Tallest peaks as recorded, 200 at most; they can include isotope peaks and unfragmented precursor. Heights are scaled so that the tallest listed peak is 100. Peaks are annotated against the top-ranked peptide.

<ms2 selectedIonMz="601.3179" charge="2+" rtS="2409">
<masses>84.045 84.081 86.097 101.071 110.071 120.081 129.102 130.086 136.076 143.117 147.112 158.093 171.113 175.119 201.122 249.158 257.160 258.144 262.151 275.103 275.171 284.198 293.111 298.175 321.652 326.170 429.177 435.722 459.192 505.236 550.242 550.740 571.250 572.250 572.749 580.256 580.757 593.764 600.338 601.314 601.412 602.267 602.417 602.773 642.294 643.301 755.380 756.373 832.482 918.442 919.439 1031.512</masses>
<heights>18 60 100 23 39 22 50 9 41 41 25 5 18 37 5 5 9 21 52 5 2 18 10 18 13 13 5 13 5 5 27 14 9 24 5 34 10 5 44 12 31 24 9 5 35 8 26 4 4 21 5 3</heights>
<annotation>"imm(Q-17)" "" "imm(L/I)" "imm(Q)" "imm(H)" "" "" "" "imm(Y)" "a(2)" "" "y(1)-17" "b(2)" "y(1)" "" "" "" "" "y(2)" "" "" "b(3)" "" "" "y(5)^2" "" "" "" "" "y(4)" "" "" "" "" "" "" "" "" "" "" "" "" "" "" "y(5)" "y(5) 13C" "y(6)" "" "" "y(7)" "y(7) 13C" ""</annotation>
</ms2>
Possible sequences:
  GILYLHQDSR (75%)
  GLLYLHQDSR (20%)
Mass alone cannot separate the I and L versions.
Precursor neutral mass: 1200.621 Da

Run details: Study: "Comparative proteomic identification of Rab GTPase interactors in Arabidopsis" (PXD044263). Biological source: Arabidopsis thaliana. Sample conditions: strain: Col-0; material: roots; treatment: naphthyl acetic acid; dose: 5 µM; time: 3 days after treatment (17 days growth); medium: 0.3x Murashige and Skoog, 1% sucrose, liquid; extract: anti-GFP co-immunoprecipitation of crosslinked microsomes. Proteins were proteolysed with trypsin. Instrument for these spectra: Q Exactive.